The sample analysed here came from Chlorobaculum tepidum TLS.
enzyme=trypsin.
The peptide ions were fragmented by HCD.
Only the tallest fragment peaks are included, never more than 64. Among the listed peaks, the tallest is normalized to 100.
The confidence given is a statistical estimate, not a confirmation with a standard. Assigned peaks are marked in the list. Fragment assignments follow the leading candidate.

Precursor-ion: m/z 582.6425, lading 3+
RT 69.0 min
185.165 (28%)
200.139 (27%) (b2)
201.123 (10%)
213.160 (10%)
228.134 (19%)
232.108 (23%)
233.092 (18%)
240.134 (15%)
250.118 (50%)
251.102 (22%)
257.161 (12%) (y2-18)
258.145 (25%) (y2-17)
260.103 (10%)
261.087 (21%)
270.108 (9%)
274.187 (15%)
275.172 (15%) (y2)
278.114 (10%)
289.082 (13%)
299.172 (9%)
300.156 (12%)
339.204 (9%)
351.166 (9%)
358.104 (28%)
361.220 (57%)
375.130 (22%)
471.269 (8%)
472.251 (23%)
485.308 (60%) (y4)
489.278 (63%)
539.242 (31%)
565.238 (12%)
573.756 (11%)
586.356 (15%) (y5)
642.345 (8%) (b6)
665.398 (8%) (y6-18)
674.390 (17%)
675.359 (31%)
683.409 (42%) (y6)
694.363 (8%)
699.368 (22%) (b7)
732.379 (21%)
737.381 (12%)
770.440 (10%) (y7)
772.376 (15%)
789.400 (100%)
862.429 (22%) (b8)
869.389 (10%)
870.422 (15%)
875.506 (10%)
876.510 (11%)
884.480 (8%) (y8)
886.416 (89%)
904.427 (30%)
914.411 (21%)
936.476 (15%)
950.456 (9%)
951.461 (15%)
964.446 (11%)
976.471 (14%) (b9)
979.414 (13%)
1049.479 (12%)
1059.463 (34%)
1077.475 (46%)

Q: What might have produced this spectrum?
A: KALAEEGYNSPTPIQK (0.99)

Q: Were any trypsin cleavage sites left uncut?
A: n = 1; after K1.

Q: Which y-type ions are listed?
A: y2, y4, y5, y6, y7 and y8.

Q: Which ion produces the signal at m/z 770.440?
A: Ion: y7. m/z: 770.440. Corresponds to the last 7 residues (SPTPIQK), charge 1+.

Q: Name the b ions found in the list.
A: b2, b6, b7, b8 and b9.